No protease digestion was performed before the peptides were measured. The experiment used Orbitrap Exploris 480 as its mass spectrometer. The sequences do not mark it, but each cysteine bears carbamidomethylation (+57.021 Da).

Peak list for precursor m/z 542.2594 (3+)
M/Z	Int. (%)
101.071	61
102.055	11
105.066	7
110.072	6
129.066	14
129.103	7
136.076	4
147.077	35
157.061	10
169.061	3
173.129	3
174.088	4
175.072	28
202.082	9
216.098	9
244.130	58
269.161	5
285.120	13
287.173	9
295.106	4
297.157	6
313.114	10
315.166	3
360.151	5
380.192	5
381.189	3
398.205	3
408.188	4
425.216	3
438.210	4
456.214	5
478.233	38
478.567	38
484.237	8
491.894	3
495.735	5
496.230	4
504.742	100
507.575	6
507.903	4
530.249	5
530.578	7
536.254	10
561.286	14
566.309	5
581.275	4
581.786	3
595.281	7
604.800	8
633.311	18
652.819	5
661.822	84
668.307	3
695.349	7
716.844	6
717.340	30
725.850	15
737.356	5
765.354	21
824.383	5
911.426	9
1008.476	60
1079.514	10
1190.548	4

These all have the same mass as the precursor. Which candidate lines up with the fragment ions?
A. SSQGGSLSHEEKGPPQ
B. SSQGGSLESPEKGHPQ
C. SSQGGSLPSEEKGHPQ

C, which is SSQGGSLPSEEKGHPQ.

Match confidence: 0.99
Assigned peaks:
mz,ion
101.07,imm Q
102.06,imm E
110.07,imm H
129.07,y1-H2O
147.08,y1
157.06,b2-H2O
175.07,b2
202.08,internal GGS
216.10,internal SQ
244.13,y2
285.12,b3-H2O
297.16,internal EKG-H2O
315.17,internal EKG
360.15,b4
381.19,y3
438.21,y4
456.21,y8(2+)
484.24,y14(3+)
495.74,y9-H2O(2+)
496.23,y9-NH3(2+)
504.74,y9(2+)
536.25,precursor-H2O(3+)
561.29,y10(2+)
566.31,y5
604.80,y11(2+)
633.31,y12(2+)
652.82,y13-H2O(2+)
661.82,y13(2+)
695.35,y6
716.84,y14-H2O(2+)
717.34,y14-NH3(2+)
725.85,y14(2+)
911.43,y8
1008.48,y9